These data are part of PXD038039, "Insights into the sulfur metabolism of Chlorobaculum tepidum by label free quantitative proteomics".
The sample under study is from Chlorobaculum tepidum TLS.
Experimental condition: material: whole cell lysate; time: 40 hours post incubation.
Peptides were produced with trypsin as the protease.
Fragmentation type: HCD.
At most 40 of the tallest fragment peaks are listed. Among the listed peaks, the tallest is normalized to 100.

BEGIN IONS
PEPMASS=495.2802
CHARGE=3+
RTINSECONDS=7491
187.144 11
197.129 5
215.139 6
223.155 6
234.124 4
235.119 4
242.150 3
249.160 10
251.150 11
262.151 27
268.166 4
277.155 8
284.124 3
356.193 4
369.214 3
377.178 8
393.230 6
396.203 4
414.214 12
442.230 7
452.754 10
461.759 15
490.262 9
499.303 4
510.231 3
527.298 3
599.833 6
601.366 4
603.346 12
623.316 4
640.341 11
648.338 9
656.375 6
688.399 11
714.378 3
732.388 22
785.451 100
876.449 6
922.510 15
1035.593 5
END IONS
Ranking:
- ATLYLHPSALIER: 99%
PTMs: none | Calculated monoisotopic mass: 1482.8195 Da | Backbone bonds with an ion: 7 of 12 | Protein's organism: Chlorobaculum tepidum | Residues whose order the peaks leave open: A1-T2, A9-R13
What each peak is:
m/z 601.366: y5
m/z 688.399: y6
m/z 785.451: y7
m/z 393.230: y7^2+
m/z 922.510: y8
m/z 461.759: y8^2+
m/z 1035.593: y9
m/z 599.833: y10^2+
m/z 656.375: y11^2+
m/z 452.754: y8-H2O^2+
m/z 268.166: b3-H2O
m/z 187.144: TL-CO internal
m/z 197.129: TL-H2O internal
m/z 215.139: TL internal
m/z 223.155: LH-CO internal
m/z 235.119: HP internal
m/z 249.160: LY-CO internal
m/z 251.150: LH internal
m/z 277.155: LY internal
m/z 369.214: PSAL internal
m/z 414.214: YLH internal
m/z 527.298: LYLH internal